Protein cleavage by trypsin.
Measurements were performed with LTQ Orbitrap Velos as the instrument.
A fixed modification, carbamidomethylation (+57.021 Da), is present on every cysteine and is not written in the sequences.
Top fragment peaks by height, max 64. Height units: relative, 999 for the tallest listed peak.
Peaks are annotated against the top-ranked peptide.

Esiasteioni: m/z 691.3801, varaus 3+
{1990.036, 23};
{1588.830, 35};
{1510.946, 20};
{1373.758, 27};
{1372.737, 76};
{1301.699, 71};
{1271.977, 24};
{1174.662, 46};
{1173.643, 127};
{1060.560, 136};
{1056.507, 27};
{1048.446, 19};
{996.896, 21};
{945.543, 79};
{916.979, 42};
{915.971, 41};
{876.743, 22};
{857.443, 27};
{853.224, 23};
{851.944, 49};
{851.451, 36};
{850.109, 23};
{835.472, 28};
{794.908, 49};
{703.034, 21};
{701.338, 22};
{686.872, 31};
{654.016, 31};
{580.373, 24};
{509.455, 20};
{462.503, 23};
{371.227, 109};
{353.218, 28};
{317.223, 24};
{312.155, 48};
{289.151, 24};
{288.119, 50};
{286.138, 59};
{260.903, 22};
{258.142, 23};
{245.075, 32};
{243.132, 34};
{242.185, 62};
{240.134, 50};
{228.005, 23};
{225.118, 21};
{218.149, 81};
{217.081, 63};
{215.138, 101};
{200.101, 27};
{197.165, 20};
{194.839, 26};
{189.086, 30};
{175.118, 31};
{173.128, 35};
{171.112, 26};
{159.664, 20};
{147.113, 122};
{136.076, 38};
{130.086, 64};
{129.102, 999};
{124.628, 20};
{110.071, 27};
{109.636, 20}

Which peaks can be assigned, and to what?
129.10  y1-H2O
1060.56  y9
1173.64  y10
147.11  y1
371.23  b3
218.15  y2
1372.74  y12
1301.70  y11
130.09  y1-NH3
242.19  b2
288.12  internal SEA
794.91  y14++
915.97  y16++
851.45  y15++
686.87  y12++
353.22  b3-H2O

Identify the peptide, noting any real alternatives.
IKELSEAQIDTLREEVAK
Est. probability: 0.99

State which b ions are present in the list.
b2 and b3.